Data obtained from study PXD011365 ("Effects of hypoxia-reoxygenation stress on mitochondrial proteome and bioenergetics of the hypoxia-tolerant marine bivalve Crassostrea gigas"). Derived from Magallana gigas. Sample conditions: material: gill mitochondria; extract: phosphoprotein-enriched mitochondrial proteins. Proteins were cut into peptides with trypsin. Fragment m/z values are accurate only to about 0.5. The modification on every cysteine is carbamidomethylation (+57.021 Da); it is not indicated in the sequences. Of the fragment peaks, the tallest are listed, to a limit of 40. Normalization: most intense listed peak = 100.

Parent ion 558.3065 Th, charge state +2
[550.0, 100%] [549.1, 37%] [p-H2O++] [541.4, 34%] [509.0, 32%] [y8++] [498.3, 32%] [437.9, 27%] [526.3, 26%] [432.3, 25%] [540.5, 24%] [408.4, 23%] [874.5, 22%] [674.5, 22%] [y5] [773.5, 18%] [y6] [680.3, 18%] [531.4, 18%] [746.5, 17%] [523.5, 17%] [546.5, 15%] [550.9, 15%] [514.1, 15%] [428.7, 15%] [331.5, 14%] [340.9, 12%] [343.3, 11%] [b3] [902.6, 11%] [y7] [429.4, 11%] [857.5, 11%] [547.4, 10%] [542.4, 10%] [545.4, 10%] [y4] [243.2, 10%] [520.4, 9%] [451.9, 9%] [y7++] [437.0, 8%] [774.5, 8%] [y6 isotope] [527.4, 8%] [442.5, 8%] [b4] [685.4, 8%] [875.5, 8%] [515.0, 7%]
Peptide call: VNEVEELKR, 99%
PTMs: none; Elemental formula: C47H82N14O17; Calculated mass: 1114.5982 Da; Mass error: +0.2 ppm; Matched intensity: 23%; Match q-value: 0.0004